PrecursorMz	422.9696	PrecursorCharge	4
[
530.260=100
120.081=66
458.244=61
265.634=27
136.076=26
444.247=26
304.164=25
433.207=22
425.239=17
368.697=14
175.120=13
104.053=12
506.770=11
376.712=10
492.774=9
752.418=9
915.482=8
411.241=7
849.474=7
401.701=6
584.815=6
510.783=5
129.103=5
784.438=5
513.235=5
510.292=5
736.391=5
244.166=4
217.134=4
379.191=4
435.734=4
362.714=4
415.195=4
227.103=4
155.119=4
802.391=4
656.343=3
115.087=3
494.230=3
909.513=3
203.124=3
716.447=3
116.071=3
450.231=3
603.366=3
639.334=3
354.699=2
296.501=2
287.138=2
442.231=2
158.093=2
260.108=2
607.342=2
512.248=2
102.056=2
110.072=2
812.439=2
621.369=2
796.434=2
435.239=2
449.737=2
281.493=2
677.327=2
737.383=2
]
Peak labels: 175.12 = y(1) +R | 304.16 = y(2) +E | 433.21 = y(3) +E | 530.26 = y(4) +P | 265.63 = y(4)++ | 677.33 = y(5) +F | 510.29 = b(4) | 639.33 = b(5) +E | 752.42 = b(6) +L | 376.71 = b(6)++ | 915.48 = b(7) +Y | 458.24 = b(7)++ | 506.77 = b(8)++ +P | 158.09 = y(1)-NH3 | 287.14 = y(2)-NH3 | 415.20 = y(3)-H2O | 512.25 = y(4)-H2O | 513.24 = y(4)-NH3 | 227.10 = int. PE | 102.06 = imm(E) | 104.05 = imm(M) | 110.07 = imm(H) | 120.08 = imm(F) | 136.08 = imm(Y)
Call: MKLHELYPFPEER, probability 0.99
Elemental formula: C78H117N19O21S
Calculated monoisotopic mass: 1687.8392 Da
Intensity explained: 69%
Protein: Large ribosomal subunit protein uL15 (rplO, A0A4P6HP19)
Location: 1-13
Measured neutral mass: 1687.849 Da

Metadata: Sample conditions: material: cells; genotype: wild type; treatment: electron donor: ethanol; dose: 20 mM; medium: sulfate basal medium with cobalt and vitamin B12; time: mid-exponential phase. Digestion: trypsin. How were the spectra acquired? On Orbitrap Exploris 480, using HCD.